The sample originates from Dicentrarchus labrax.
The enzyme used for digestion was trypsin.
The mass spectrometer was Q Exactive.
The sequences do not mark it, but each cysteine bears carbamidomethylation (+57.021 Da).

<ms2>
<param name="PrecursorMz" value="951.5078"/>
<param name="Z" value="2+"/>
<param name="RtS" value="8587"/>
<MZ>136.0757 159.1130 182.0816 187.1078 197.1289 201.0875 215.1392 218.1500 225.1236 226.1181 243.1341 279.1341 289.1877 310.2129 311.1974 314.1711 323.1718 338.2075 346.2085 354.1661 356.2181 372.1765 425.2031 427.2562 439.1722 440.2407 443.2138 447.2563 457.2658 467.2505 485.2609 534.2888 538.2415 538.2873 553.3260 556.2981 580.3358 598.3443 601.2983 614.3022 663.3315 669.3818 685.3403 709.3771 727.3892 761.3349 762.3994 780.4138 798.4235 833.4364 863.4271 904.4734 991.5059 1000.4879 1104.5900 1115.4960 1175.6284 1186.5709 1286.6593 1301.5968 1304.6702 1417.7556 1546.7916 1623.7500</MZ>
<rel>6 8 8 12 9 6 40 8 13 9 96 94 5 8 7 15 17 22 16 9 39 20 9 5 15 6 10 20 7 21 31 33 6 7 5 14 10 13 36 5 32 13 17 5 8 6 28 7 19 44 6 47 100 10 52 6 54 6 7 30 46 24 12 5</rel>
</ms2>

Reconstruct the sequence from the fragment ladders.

A precursor at m/z 951.5078 with charge 2+ means a neutral mass of 1901.001 Da.

Start at 19.018 (water plus a proton) and follow the y series from the C-terminus:
y2 218.1500: +199.1322 = tentatively A + K, order unknown
y3 289.1877: +71.0377 = A
y4 346.2085: +57.0208 = G
y5 447.2563: +101.0478 = T
y6 534.2888: +87.0325 = S
y7 663.3315: +129.0427 = E
y8 762.3994: +99.0679 = V
y9 833.4364: +71.0370 = A
y10 904.4734: +71.0370 = A
y11 991.5059: +87.0325 = S
y12 1104.5900: +113.0841 = L/I
y13 1175.6284: +71.0384 = A
y14 1304.6702: +129.0418 = E
y15 1417.7556: +113.0854 = L/I
y16 1546.7916: +129.0360 = E
What is left from the last y ion to MH+: 355.22 = a gap, not read here

Here is the b series, read from the N-terminus and starting from a proton (1.007):
b2 243.1341: +242.1268 = tentatively E + L/I, or K + N, order unknown
b3 356.2181: +113.0840 = L/I
b4 485.2609: +129.0428 = E
b5 598.3443: +113.0834 = L/I
b6 727.3892: +129.0449 = E
b7 798.4235: +71.0343 = A

Sequence with mass gaps: [242.1268 Da]LELEALSAAVESTGA[199.1322 Da]. Any L could be I.

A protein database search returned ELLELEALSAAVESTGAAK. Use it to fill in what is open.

Gap 242.1268 -> EL (242.127)
Gap 199.1322 -> AK (199.132)
Its calculated mass is 1900.999 Da, and the precursor gives 1901.001.

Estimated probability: 99%
Interpreted peaks: 201.0875 -> EA internal, 215.1392 -> a2, 218.1500 -> y2, 225.1236 -> b2-H2O, 243.1341 -> b2, 289.1877 -> y3, 314.1711 -> LEA internal, 338.2075 -> b3-H2O, 346.2085 -> y4, 354.1661 -> ELE-H2O internal, 356.2181 -> b3, 372.1765 -> ELE internal, 427.2562 -> LEAL internal, 443.2138 -> ELEA internal, 447.2563 -> y5, 457.2658 -> a4, 467.2505 -> b4-H2O, 485.2609 -> b4, 534.2888 -> y6, 580.3358 -> b5-H2O, 598.3443 -> b5, 663.3315 -> y7, 709.3771 -> y15²⁺, 727.3892 -> b6, 762.3994 -> y8, 780.4138 -> b7-H2O, 798.4235 -> b7, 833.4364 -> y9, 904.4734 -> y10, 991.5059 -> y11, 1104.5900 -> y12, 1175.6284 -> y13, 1286.6593 -> y14-H2O, 1304.6702 -> y14, 1417.7556 -> y15, 1546.7916 -> y16